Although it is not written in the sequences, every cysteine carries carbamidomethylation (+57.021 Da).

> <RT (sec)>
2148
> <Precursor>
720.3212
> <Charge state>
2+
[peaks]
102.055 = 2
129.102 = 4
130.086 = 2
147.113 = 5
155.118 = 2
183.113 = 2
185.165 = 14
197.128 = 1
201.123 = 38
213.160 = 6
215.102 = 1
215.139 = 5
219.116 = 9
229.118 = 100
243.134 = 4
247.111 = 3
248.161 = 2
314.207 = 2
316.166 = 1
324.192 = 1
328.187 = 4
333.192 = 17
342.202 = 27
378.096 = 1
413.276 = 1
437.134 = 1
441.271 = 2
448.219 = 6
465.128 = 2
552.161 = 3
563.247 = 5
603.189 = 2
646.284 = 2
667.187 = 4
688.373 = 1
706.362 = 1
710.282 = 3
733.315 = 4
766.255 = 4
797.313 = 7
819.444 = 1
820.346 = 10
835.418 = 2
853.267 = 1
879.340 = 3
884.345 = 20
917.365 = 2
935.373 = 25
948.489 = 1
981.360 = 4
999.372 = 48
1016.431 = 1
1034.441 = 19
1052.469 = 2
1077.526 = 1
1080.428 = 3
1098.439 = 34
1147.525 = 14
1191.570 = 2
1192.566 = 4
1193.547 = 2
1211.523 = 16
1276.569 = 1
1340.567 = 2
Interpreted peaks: y1 +K at 147.113; y2 +W at 333.192; y3 +D at 448.219; y4 +D at 563.247; y5 +M[Oxidation] at 710.282; y6 +S at 797.313; y7 +S at 884.345; y8 +D at 999.372; y9 +V at 1098.439; y10 +I at 1211.523; y11 +E at 1340.567; b2 +VE at 229.118; b3 +I at 342.202; b4 +V at 441.271; y1-H2O at 129.102; y1-NH3 at 130.086; y2-NH3 at 316.166; y5-CH4SO at 646.284; y6-CH4SO at 733.315; y7-CH4SO at 820.346; y8-CH4SO at 935.373; y8-H2O at 981.360; y9-CH4SO at 1034.441; y9-H2O at 1080.428; y10-CH4SO at 1147.525; y11-CH4SO at 1276.569; b3-H2O at 324.192; a2 at 201.123; a3 at 314.207; a4 at 413.276; internal IV-CO at 185.165; internal IV at 213.160; internal VD at 215.102; internal EI-CO at 215.139; internal EI at 243.134; internal IVD at 328.187; internal M[Oxidation]DD at 378.096; internal DSSM[Oxidation] at 437.134; internal SM[Oxidation]DD at 465.128; Imm-E at 102.055
Candidates, best first:
1. VEIVDSSM[Oxidation]DDWK [0.99]
Formula: C61H94N14O24S; Theoretical neutral mass: 1438.6286 Da; Share of listed intensity explained: 89%; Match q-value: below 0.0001; Measured neutral mass: 1438.628 Da; Order not fixed by the main ion series: none

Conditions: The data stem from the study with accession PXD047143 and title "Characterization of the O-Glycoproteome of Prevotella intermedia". Organism of origin: Prevotella intermedia ATCC 25611 = DSM 20706. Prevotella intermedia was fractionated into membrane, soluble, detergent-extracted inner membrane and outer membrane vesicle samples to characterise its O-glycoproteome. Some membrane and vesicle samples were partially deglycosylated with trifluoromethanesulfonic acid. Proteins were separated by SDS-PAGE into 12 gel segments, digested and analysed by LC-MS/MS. Sample conditions: strain: ATCC 25611. Protein digestion was performed with trypsin. The peptides were measured on Orbitrap Fusion Lumos.